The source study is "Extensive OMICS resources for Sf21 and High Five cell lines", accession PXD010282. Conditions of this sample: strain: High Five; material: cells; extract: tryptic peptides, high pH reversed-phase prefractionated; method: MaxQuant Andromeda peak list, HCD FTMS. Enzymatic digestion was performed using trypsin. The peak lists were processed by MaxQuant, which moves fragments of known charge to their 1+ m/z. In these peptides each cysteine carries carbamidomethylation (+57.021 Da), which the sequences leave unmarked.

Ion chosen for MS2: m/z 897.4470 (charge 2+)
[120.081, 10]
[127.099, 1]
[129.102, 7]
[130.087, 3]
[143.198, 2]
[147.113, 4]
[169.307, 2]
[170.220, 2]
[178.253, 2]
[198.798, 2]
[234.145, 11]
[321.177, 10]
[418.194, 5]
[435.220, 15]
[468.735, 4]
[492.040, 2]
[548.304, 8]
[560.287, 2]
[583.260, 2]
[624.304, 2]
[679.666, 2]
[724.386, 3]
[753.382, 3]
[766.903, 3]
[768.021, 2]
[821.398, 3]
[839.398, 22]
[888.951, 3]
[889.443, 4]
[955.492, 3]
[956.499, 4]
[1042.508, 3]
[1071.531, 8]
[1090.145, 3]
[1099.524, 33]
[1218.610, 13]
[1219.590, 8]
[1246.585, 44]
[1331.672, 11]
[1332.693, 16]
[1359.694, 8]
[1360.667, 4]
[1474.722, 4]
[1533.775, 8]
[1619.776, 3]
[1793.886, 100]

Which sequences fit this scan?
FDRGYISPYFINSSK, probability 99%

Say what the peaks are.
120.081,F immonium
129.102,y1-H2O
130.087,y1-NH3
147.113,y1
234.145,y2
321.177,y3
418.194,y4-NH3
435.220,y4
468.735,b8^2
548.304,y5
821.398,b7-H2O
839.398,b7
955.492,y8
956.499,y8 isotope
1042.508,y9
1071.531,a9
1099.524,b9
1246.585,b10
1793.886,p

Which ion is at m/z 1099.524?
What appears at m/z 1099.524 is b9, namely the first 9 residues (FDRGYISPY), charge 1+.

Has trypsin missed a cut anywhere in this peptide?
Yes, 1: after R3.

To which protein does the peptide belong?
Heat shock protein 60 (Hsp60, A0A2H1WYZ7, Spodoptera frugiperda), residues 217 to 231 (shared; other genes: 2).